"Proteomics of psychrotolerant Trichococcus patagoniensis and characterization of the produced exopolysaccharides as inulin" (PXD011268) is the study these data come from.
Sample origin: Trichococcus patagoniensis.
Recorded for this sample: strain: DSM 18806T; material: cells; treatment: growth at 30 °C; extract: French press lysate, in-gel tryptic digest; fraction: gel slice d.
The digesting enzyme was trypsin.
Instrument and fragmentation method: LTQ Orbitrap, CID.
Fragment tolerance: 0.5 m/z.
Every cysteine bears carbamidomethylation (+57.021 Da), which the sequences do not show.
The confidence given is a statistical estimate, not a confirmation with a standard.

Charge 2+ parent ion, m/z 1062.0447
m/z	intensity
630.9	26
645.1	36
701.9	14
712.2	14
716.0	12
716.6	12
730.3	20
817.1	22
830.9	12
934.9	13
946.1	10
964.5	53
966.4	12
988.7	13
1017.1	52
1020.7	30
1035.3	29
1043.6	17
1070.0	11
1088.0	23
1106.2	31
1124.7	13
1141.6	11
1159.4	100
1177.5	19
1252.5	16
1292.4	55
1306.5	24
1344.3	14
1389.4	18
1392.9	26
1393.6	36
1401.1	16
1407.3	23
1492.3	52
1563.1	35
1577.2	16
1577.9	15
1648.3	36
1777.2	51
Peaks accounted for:
| m/z | ion |
|---|---|
| 645.1 | y6 |
| 716.0 | y7 +A |
| 817.1 | y8 +T |
| 964.5 | y9 +F |
| 1035.3 | y10 +A |
| 1106.2 | y11 +A |
| 1177.5 | y12 +A |
| 1292.4 | y13 +D |
| 1393.6 | y14 +T |
| 1492.3 | y15 +V |
| 630.9 | b6 |
| 730.3 | b7 +V |
| 946.1 | b9 +TD |
| 1017.1 | b10 +A |
| 1159.4 | b12 +AA |
| 1306.5 | b13 +F |
| 1407.3 | b14 +T |
| 1648.3 | b17 +AVA |
| 712.2 | b7-H2O |
| 1389.4 | b14-H2O |
Top candidate: M[Oxidation]LADLAVTDAAAFTAVAEQAK (confidence 99%)
Calculated monoisotopic mass: 2122.0616 Da; Mass error: +6.2 ppm; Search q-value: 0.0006; Protein match: Large ribosomal subunit protein bL20 (rplT, A0A2T5IQY7); Species: Trichococcus patagoniensis; Neutral mass: 2122.075 Da; Order not fixed by the main ion series: M1-A6, V16-A17, E18-K21